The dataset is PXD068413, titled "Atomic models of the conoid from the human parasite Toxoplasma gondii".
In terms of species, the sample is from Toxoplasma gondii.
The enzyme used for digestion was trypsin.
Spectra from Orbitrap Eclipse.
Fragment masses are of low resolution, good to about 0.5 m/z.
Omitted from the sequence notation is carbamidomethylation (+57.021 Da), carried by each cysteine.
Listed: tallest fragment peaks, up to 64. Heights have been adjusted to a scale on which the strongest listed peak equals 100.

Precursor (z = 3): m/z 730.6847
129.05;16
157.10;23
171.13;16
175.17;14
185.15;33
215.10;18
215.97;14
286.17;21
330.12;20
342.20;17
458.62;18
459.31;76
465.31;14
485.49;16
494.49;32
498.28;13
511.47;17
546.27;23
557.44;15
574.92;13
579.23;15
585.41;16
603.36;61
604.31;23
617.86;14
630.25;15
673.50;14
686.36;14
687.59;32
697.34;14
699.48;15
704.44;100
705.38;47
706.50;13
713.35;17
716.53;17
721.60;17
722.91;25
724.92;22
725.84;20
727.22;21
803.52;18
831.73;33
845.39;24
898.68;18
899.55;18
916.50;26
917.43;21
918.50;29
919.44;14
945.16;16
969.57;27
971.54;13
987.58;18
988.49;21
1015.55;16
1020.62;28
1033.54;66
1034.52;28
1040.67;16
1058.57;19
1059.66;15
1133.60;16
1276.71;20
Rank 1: LATTEEAEAAAVDDVTGSPNTK
How sure: 99%
Also possible: -
Chemical formula: C90H148N24O39; Precursor error: -0.6 ppm; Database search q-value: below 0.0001; Source protein: Uncharacterized protein (TGME49_263750, S8F205); Organism: Toxoplasma gondii; Precursor neutral mass: 2189.032 Da; Order not fixed by the main ion series: L1-A2, T4-A7, P19-K22
Annotated peaks:
157.10 a2
185.15 b2
286.17 b3
459.31 y4
494.49 b10²⁺
498.28 b5-H2O
546.27 y5
603.36 y6
604.31 y6 M+1
673.50 y14²⁺
686.36 y7-H2O
704.44 y7
705.38 y7 M+1
716.53 b7
724.92 p-H2O³⁺
803.52 y8
845.39 b8
916.50 b9
918.50 y9
919.44 y9 M+1
969.57 b10-H2O
987.58 b10
1015.55 y10-H2O
1033.54 y10
1034.52 y10 M+1
1058.57 b11
1059.66 b11 M+1